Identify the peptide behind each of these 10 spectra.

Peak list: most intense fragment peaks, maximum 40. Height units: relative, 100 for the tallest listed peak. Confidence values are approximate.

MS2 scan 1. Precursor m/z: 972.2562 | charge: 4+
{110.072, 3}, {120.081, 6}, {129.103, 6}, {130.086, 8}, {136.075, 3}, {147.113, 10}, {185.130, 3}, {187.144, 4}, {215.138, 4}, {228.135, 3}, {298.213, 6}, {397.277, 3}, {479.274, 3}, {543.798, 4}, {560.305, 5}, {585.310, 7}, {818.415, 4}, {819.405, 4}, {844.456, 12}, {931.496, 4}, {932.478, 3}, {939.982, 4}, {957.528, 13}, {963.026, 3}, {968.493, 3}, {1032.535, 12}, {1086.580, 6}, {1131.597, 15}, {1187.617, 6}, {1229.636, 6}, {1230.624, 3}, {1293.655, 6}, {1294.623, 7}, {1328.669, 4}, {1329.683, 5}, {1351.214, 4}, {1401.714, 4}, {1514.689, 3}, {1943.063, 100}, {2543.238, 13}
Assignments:
ion	m/z
imm(H)	110.072
y1-H2O	129.103
y1-NH3	130.086
imm(Y)	136.075
y1	147.113
int. TI-CO	187.144
int. TI	215.138
int. NI	228.135
b9 2+	479.274
b10 2+	543.798
b11-H2O 2+	585.310
y7	818.415
b8	844.456
y8	931.496
b9	957.528
y9	1032.535
b10	1086.580
y10	1131.597
b11	1187.617
y22 2+	1293.655
b23 2+	1328.669
b22	2543.238
Interpretation: RTEIVTSGLETIEDEDLIERENIVVTLTHNGYVK - 90%
Protein match: DNA gyrase subunit A (gyrA, P05653); Residues the ladder does not order: R1-G8, E13-N22, T28-V33

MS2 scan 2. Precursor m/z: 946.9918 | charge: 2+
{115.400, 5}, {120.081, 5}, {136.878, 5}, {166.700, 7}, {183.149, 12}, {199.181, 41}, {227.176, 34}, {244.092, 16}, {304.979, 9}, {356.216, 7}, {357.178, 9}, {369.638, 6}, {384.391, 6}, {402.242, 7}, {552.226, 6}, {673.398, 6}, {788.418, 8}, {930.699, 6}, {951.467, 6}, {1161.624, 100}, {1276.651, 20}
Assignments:
ion	m/z
imm(F)	120.081
a2	199.181
b2	227.176
int. EN	244.092
b3	356.216
int. LEN	357.178
y3	402.242
y6	673.398
y7	788.418
y10	1161.624
y11	1276.651
Interpretation: ILENFDPIYDATVVQR - 90%
Protein match: Glutamyl-tRNA(Gln) amidotransferase subunit A (gatA, O06491); Residues the ladder does not order: N4-F5, P7-Y9, A11-V13, V14-R16

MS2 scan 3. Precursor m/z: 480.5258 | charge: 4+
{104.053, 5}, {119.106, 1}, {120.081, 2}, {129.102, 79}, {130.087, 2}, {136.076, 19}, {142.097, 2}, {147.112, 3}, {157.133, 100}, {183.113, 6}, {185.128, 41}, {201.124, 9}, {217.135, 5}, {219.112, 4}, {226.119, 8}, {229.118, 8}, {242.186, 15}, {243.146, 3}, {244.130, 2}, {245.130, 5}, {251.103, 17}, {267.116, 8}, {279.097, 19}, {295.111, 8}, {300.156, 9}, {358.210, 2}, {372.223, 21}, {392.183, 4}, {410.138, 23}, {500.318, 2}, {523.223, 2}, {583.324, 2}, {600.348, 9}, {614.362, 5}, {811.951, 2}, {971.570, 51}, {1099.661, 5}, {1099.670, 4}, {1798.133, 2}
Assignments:
ion	m/z
imm(M)	104.053
imm(F)	120.081
y1-H2O	129.102
y1-NH3	130.087
imm(Y)	136.076
y1	147.112
a2	157.133
b2	185.128
int. LD-CO	201.124
int. ML-CO	217.135
int. PQ	226.119
int. LD	229.118
int. LK	242.186
int. NK	243.146
int. ML	245.130
int. DY-CO	251.103
int. YM-CO	267.116
int. DY	279.097
int. YM	295.111
int. ALD	300.156
int. PFI	358.210
y3	372.223
int. LDY	392.183
int. DYM	410.138
y4	500.318
int. LDYM	523.223
int. PFINK	600.348
y5	614.362
y8	971.570
y9	1099.661
Interpretation: IALDYMLKPFINKPQK - 90%
Protein match: Probable ribosomal RNA small subunit methyltransferase B (rsmB, P94464); Residues the ladder does not order: I1-A2, L3-L7, P9-I11, P14-Q15

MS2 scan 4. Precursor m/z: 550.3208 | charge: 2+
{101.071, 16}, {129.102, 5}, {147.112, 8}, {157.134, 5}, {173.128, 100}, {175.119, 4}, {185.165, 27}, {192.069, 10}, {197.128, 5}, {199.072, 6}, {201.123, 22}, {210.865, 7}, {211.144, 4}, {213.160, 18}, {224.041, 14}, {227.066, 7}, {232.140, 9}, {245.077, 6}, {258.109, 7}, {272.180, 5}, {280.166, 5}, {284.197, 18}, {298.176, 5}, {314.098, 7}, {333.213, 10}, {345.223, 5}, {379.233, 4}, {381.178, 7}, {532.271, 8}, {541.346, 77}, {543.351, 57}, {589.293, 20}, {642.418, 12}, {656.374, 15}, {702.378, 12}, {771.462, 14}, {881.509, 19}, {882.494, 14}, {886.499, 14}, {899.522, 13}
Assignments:
ion	m/z
imm(Q)	101.071
y1-H2O	129.102
y1	147.112
a2	173.128
int. VP	197.128
b2	201.123
int. PL	211.144
int. QE	258.109
y5 2+	272.180
int. PLS-H2O	280.166
int. PLS	298.176
y3	333.213
y5	543.351
y6	642.418
y7	771.462
y8-H2O	881.509
y8-NH3	882.494
y8	899.522
Interpretation: SLQEVPLSVK - 99%
Protein match: Chemotaxis protein methyltransferase (cheR, P31105); Residues the ladder does not order: S1-L2, P6-L7, S8-V9

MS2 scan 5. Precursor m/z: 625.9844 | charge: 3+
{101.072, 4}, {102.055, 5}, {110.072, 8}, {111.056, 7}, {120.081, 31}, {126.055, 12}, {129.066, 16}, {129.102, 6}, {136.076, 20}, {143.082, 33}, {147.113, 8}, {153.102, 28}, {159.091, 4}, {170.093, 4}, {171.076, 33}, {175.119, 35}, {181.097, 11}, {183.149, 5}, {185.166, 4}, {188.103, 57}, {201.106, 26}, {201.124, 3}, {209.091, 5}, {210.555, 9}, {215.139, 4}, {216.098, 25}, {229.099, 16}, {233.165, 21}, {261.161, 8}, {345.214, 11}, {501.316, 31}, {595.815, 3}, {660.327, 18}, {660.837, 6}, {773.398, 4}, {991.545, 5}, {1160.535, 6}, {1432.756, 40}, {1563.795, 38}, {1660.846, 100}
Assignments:
ion	m/z
imm(E)	102.055
imm(F)	120.081
y1	175.119
a2	188.103
int. PM-CO	201.106
b2	216.098
int. PM	229.099
y4	501.316
y10 2+	595.815
y13-H2O 2+	773.398
y12	1432.756
y13	1563.795
y14	1660.846
Interpretation: NTPMLEAFREADNVLR - 90%
Protein match: Cell division protein FtsZ (ftsZ, P17865); Residues the ladder does not order: N1-T2, L5-E6, A7-D12, N13-L15

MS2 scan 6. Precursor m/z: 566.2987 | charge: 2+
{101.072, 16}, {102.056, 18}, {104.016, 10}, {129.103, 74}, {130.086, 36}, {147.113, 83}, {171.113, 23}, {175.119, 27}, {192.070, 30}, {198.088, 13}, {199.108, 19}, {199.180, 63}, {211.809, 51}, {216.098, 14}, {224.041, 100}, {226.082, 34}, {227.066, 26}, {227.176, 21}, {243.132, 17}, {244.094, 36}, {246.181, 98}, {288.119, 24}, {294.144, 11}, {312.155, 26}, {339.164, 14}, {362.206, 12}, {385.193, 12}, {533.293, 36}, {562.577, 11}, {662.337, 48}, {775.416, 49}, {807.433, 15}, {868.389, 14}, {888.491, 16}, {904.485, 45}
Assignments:
ion	m/z
a1	101.072
imm(E)	102.056
y1-H2O	129.103
y1-NH3	130.086
y1	147.113
int. IL-CO	199.180
a2	216.098
b2-H2O	226.082
b2-NH3	227.066
int. IL	227.176
int. LE	243.132
b2	244.094
y2	246.181
int. TAD	288.119
b3-H2O	339.164
y5	533.293
y6	662.337
y7	775.416
Interpretation: QDILETADVK - 99%
Protein match: Lon protease 1 (lon1, P37945); Residues the ladder does not order: Q1-D2, T6-D8

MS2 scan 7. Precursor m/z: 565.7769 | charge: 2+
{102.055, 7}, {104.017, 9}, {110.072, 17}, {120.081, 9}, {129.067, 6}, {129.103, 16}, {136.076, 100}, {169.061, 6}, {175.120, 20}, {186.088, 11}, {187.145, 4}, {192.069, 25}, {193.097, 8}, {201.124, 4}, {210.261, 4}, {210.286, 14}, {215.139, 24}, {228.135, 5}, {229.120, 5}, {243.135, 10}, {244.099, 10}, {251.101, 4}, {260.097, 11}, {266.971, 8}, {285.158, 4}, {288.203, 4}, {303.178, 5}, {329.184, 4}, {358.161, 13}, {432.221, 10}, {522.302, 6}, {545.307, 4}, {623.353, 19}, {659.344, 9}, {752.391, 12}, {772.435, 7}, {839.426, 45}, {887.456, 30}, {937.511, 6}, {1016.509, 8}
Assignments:
ion	m/z
imm(E)	102.055
imm(F)	120.081
b2	129.067
imm(Y)	136.076
y1	175.120
int. YS	251.101
y2	288.203
y5-H2O 2+	303.178
y4	522.302
y5	623.353
y6	752.391
y7	839.426
Interpretation: AGYSETSFIR - 99%
Protein match: Uncharacterized isomerase YfhB (yfhB, O31570); Residues the ladder does not order: A1-G2, S7-F8

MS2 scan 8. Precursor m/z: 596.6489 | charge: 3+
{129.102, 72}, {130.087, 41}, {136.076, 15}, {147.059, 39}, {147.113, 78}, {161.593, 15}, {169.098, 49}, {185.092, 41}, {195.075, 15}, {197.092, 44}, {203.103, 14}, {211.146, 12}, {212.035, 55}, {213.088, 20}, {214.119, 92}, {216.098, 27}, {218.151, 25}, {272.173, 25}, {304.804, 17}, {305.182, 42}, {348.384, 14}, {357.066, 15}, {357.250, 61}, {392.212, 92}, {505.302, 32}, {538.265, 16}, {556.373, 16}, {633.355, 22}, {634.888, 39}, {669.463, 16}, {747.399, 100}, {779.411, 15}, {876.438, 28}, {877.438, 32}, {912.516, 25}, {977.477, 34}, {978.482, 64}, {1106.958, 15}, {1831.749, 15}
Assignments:
ion	m/z
y1-H2O	129.102
y1-NH3	130.087
y1	147.113
a2	203.103
b2-H2O	213.088
y3	357.250
y5	556.373
y12 2+	634.888
y6	669.463
y14 2+	779.411
Interpretation: ETDC[+71.0371]GTDRGILAKPLK - 90%
Protein match: DNA-directed RNA polymerase subunit beta' (rpoC, P37871)

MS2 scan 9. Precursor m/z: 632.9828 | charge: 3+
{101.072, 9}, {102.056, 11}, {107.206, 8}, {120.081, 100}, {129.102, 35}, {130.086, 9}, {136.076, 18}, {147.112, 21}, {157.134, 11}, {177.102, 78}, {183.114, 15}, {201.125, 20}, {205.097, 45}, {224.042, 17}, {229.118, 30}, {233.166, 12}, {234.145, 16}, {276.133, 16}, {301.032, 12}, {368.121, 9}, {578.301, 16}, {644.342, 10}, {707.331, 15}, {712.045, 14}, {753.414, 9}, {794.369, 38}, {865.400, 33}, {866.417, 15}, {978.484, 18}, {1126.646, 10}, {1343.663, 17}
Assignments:
ion	m/z
imm(Q)	101.072
imm(E)	102.056
imm(F)	120.081
y1-H2O	129.102
y1-NH3	130.086
y1	147.112
a2	177.102
int. IS-H2O	183.114
int. IS	201.125
b2	205.097
y2	234.145
b3	276.133
y5	578.301
b7-H2O	644.342
y6	707.331
y7	794.369
y8	865.400
y9	978.484
Interpretation: GFAATTIQEIASEC[+71.0371]GISK - 90%
Protein match: Uncharacterized HTH-type transcriptional regulator YerO (yerO, O31500)

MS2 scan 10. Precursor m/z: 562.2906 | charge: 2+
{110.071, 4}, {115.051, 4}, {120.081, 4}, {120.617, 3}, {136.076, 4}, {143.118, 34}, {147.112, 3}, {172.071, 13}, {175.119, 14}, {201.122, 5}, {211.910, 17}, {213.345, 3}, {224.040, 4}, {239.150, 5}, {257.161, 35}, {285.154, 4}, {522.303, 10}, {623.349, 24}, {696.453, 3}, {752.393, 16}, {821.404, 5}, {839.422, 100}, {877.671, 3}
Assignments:
ion	m/z
b2	115.051
imm(F)	120.081
b3	172.071
y1	175.119
int. IS	201.122
y2-NH3	257.161
b4	285.154
y4	522.303
y5	623.349
y6	752.393
y7	839.422
Interpretation: GGGISETFTVR - 99%
Protein match: Large ribosomal subunit protein bL19 (rplS, O31742); Residues the ladder does not order: F8-V10

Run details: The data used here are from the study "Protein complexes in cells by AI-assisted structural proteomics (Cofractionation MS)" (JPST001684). Source species: Bacillus subtilis subsp. subtilis str. 168. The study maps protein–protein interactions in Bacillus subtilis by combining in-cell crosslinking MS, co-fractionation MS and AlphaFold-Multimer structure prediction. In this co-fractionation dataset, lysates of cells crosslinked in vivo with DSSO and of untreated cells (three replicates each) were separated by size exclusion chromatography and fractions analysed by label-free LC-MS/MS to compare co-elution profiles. Digestion protease: trypsin. Instrument = Q Exactive.